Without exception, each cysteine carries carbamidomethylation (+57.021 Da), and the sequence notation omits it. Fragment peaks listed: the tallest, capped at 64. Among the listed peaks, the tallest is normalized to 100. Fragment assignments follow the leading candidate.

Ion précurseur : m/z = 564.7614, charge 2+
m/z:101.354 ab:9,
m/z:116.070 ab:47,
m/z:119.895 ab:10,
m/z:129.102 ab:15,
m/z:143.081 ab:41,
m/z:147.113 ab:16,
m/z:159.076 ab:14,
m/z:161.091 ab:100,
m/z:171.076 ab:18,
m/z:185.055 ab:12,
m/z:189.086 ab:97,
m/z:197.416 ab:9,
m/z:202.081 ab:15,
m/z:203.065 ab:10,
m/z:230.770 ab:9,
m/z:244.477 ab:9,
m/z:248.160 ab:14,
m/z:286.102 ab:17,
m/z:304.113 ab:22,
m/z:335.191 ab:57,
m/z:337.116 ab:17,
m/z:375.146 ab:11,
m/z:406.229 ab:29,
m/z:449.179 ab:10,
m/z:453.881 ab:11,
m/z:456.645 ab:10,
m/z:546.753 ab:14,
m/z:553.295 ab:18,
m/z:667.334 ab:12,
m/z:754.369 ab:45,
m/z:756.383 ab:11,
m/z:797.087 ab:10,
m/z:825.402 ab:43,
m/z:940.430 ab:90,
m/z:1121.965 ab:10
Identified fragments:
161.091: a2
189.086: b2
940.430: y9
335.191: y3
754.369: y7
825.402: y8
406.229: y4
304.113: b3
171.076: b2-18
553.295: y5
286.102: b3-18
147.113: y1
129.102: y1-18
202.081: SN internal
248.160: y2
159.076: AS internal
667.334: y6
185.055: SD-18 internal
375.146: b4
203.065: SD internal
Ranked matches:
- TSDASNFASTK 99%
Molecular formula: C46H73N13O20 | Monoisotopic mass: 1127.5095 Da | Precursor mass error: -1.1 ppm | Backbone bonds with an ion: 9 of 10 | Protein match: Bm2039, isoform c (Bm2039, A0A1I9G512) | Species: Brugia malayi | Measured neutral mass: 1127.508 Da

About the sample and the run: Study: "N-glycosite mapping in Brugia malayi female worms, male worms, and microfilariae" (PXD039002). The biological source of the sample is Brugia malayi. Sample details: material: whole worms; time: adult female; treatment: PNGase F deglycosylation in 18O water; extract: total tryptic peptides (no enrichment). Protease used: trypsin. The instrument was Q Exactive, and the fragmentation method was HCD.